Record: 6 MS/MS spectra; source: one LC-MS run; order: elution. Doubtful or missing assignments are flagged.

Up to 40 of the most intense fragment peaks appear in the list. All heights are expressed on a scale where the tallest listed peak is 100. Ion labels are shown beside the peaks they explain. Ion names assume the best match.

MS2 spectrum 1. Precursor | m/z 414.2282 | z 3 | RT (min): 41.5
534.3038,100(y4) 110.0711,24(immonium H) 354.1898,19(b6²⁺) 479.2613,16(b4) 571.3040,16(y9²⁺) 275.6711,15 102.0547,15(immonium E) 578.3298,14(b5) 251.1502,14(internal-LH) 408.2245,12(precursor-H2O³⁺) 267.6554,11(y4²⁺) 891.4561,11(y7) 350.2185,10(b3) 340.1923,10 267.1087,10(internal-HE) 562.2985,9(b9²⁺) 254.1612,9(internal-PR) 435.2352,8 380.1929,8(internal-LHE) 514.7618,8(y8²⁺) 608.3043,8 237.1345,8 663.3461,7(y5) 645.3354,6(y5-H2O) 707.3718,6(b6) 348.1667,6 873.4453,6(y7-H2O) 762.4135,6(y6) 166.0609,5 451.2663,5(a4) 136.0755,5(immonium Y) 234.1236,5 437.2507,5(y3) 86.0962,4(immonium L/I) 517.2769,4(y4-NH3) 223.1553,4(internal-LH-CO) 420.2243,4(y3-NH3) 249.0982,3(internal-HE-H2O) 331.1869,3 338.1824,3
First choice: VLHEVEPRYV
ID confidence: almost certain, 99%
Other contenders: none in contention
Precursor error: +1.3 ppm | Protein: DNA repair endonuclease XPF (ERCC4, Q92889) | Position in protein: 569-578 | Species: Homo sapiens

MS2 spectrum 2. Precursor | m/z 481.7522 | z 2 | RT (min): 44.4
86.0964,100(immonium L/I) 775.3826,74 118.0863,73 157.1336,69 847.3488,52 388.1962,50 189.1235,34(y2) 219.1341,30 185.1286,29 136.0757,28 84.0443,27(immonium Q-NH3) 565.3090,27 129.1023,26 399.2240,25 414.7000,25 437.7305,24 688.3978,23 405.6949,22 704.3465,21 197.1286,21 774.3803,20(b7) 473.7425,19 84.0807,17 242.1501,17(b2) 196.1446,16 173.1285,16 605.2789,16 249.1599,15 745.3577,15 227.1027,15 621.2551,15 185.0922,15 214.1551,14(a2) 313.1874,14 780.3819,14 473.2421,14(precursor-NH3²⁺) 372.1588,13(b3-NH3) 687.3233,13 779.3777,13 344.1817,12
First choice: QLM[+15.9949]SQVAVA
ID confidence: about even, 40%
Other contenders: none in contention

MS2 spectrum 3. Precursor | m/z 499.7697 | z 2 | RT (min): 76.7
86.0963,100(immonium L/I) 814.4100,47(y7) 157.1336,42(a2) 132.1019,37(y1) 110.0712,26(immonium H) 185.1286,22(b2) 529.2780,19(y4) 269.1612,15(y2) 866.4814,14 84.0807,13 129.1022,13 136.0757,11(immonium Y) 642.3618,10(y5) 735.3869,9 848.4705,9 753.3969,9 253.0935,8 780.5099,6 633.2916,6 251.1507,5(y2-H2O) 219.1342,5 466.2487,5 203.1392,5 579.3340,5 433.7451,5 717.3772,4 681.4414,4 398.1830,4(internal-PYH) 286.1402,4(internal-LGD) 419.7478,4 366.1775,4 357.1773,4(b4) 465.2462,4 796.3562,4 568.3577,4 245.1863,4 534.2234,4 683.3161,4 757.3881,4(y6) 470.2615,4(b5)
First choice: ALGDLPYHL
ID confidence: almost certain, 99%
Other contenders: none in contention
Precursor error: +1.6 ppm | Protein: Telomerase protein component 1 (TEP1, Q99973) | Position in protein: 1541-1549 | Species: Homo sapiens

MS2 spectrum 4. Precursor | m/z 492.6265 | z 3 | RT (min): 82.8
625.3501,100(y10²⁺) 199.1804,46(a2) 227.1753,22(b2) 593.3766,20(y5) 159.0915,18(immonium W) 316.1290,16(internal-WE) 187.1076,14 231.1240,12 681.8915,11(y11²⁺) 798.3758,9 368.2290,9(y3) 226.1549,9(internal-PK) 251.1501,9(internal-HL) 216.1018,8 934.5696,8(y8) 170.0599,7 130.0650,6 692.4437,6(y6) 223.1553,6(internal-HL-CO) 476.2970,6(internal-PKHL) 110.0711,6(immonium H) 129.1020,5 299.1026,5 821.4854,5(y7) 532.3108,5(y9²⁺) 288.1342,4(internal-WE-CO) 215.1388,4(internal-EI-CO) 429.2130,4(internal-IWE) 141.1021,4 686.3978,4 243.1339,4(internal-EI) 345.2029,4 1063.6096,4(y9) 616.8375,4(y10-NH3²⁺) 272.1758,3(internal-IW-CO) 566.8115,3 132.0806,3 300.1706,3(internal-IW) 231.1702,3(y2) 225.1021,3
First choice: IIWEIEVPKHLV
ID confidence: almost certain, 99%
Other contenders: none in contention
Precursor error: +2.0 ppm | Protein: A-kinase anchor protein 1, mitochondrial (AKAP1, Q92667) | Position in protein: 608-619 | Species: Homo sapiens

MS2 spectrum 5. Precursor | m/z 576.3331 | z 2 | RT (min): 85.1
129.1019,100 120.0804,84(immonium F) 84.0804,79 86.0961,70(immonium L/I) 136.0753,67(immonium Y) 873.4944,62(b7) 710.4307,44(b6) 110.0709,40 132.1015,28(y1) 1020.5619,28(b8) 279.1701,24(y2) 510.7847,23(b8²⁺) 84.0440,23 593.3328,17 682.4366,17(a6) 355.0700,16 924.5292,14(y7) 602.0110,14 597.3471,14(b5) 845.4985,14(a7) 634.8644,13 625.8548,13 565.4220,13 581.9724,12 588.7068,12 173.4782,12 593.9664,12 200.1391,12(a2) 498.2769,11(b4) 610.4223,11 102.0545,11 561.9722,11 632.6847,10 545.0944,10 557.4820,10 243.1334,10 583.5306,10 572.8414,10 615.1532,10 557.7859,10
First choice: NLNRVIYFI
ID confidence: almost certain, 99%
Other contenders: none in contention
Precursor error: +1.5 ppm | Protein: Peroxisomal membrane protein 11A (PEX11A, O75192) | Position in protein: 90-98 | Species: Homo sapiens

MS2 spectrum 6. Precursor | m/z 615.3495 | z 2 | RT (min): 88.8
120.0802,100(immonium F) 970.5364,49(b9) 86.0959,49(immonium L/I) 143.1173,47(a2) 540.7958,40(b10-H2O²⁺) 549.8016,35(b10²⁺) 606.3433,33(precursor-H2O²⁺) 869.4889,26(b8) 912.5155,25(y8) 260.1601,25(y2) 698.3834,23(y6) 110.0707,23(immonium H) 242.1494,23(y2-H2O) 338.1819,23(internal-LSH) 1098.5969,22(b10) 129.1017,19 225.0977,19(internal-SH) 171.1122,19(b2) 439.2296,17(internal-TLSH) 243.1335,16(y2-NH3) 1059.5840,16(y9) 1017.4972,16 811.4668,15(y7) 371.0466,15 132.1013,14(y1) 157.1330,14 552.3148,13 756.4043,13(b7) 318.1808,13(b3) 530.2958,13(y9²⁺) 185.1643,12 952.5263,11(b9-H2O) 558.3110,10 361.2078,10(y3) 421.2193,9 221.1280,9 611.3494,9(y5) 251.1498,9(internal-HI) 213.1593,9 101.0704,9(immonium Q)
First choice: GLFTLSHITQL
ID confidence: almost certain, 99%
Other contenders: none in contention
Precursor error: +2.3 ppm | Protein: Ras suppressor protein 1 (RSU1, Q15404) | Position in protein: 35-45 | Species: Homo sapiens

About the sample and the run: This one is from Homo sapiens. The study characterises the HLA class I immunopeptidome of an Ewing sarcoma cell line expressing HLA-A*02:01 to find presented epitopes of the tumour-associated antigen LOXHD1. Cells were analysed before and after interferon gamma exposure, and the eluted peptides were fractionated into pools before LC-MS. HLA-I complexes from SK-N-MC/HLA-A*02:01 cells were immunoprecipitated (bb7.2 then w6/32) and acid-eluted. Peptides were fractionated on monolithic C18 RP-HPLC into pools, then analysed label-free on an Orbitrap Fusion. Recorded for this sample: run type: fraction series; strain: SK-N-MC expressing HLA-A*02:01; material: cells; health: Ewing sarcoma; treatment: interferon gamma; dose: 100 IU/mL; time: 24 h; extract: HLA class I peptides (bb7.2 immunoprecipitation); fraction: 6. Measurement was carried out with no protease digestion. Spectra were recorded on Orbitrap Fusion using HCD fragmentation.